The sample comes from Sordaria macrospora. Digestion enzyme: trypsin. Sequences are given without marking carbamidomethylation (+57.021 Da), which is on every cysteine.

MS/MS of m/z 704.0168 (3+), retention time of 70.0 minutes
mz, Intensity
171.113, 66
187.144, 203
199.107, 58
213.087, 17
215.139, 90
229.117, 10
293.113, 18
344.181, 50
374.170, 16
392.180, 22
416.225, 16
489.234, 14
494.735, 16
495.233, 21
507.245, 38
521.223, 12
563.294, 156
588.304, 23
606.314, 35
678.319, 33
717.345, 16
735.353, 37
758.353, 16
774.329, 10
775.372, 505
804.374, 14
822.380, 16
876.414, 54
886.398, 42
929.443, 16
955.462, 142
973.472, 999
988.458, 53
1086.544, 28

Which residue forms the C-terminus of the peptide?
R, that is, arginine.

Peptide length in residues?
Residue count: 19.

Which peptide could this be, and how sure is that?
TLEYVESTTIPTPDFSGPR (confidence 99%)

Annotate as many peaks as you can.
973.472 = y9; 775.372 = y7; 187.144 = a2; 563.294 = y5; 955.462 = y9-H2O; 215.139 = b2; 171.113 = internal PT-CO; 199.107 = internal PT; 876.414 = y8; 344.181 = b3; 507.245 = b4; 735.353 = b6; 606.314 = b5; 678.319 = y6; 1086.544 = y10; 588.304 = b5-H2O; 392.180 = internal EYV; 293.113 = internal EY; 213.087 = internal PD; 717.345 = b6-H2O; 416.225 = y4; 758.353 = y7-NH3; 374.170 = internal EYV-H2O; 822.380 = b7; 489.234 = b4-H2O; 804.374 = b7-H2O; 521.223 = internal EYVE; 229.117 = internal VE

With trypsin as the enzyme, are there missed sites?
None present.

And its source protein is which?
Uncharacterized protein (SMACR_00848, A0A8S9A496), residues 205 to 223.

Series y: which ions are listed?
y4, y5, y6, y7, y8, y9 and y10.

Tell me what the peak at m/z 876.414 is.
Identity of m/z 876.414: y8 - the last 8 residues (TPDFSGPR), charge 1+.